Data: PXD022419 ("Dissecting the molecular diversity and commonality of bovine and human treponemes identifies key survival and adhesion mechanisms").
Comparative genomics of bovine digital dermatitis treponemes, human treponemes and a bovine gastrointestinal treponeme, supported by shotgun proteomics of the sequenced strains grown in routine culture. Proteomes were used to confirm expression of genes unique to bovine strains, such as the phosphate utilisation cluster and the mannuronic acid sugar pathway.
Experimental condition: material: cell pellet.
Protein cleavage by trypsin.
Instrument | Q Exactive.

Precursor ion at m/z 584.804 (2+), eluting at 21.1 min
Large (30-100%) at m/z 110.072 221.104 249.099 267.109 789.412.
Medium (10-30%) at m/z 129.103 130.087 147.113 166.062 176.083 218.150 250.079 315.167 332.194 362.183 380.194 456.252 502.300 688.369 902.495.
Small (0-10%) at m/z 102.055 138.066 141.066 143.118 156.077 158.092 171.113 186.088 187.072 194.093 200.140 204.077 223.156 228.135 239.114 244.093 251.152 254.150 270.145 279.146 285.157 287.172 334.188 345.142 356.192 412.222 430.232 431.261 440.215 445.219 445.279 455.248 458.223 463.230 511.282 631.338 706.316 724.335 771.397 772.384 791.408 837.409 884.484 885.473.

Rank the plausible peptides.
* EHLTGEGLNAK	99%

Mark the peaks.
147.113 is y1; 218.150 is y2; 332.194 is y3; 445.279 is y4; 502.300 is y5; 631.338 is y6; 688.369 is y7; 789.412 is y8; 902.495 is y9; 267.109 is b2; 380.194 is b3; 724.335 is b7; 837.409 is b8; 129.103 is y1-H2O; 130.087 is y1-NH3; 200.140 is y2-H2O; 315.167 is y3-NH3; 771.397 is y8-H2O; 772.384 is y8-NH3; 884.484 is y9-H2O; 885.473 is y9-NH3; 511.282 is y10-H2O++; 249.099 is b2-H2O; 362.183 is b3-H2O; 463.230 is b4-H2O; 706.316 is b7-H2O; 102.055 is a1; 239.114 is a2; 143.118 is internal GL-CO; 158.092 is internal NA-CO; 171.113 is internal GL; 186.088 is internal NA; 187.072 is internal GE; 223.156 is internal HL-CO; 228.135 is internal LN; 244.093 is internal GEG; 251.152 is internal HL; 285.157 is internal GLN; 345.142 is internal TGEG; 356.192 is internal GLNA; 110.072 is Imm-H

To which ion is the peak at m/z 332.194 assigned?
The peak at m/z 332.194 belongs to y3, i.e. the last 3 residues (NAK), charge 1+.

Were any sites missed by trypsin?
Zero.

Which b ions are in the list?
b2, b3, b7 and b8.

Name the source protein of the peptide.
Thioredoxin (HMPREF9195_02120, A0AA87TEA1, Treponema medium), residues 85 to 95.